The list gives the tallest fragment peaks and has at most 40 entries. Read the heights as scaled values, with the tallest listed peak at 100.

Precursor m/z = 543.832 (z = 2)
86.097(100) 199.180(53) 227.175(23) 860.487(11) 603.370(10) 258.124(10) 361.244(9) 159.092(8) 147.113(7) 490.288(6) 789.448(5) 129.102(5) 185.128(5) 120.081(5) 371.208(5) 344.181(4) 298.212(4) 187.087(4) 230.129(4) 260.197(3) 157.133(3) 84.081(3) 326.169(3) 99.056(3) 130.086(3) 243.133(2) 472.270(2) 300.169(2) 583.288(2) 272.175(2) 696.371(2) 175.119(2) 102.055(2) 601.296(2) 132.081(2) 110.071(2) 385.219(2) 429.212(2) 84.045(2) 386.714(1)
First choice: LLAWLE[+14.0157]SIK [uncertain]
Ions assigned: y1 = 147.113, y2 = 260.197, y4 = 490.288, y5 = 603.370, y6 = 789.448, y7 = 860.487, b2 = 227.175, b3 = 298.212, y1-H2O = 129.102, y1-NH3 = 130.086, y6-NH3²⁺ = 386.714, a2 = 199.180, int LA-CO = 157.133, int LA = 185.128, int AW-CO = 230.129, int AW = 258.124, int WL-CO = 272.175, int WL = 300.169, int LE[+14.0157]S-H2O = 326.169, int LE[+14.0157]S = 344.181, int LAW = 371.208, immonium K-NH3 = 84.081, immonium L/I = 86.097, immonium W = 159.092

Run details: Sample from Salmonella enterica subsp. enterica serovar Cerro. Pull-down of proteins from Salmonella enterica serovar Cerro 87 lysate using biotinylated DNA probes with or without phosphorothioate (PT) modification. The design compares proteins bound to the PT-modified probe (B12) with those bound to the non-PT probe (B34), which has the same sequence. The sample: strain: Cerro 87; material: cell lysate pull-down; medium: LB; treatment: PT-modified DNA probe B12 pull-down. enzyme=trypsin. Instrument used: Q Exactive.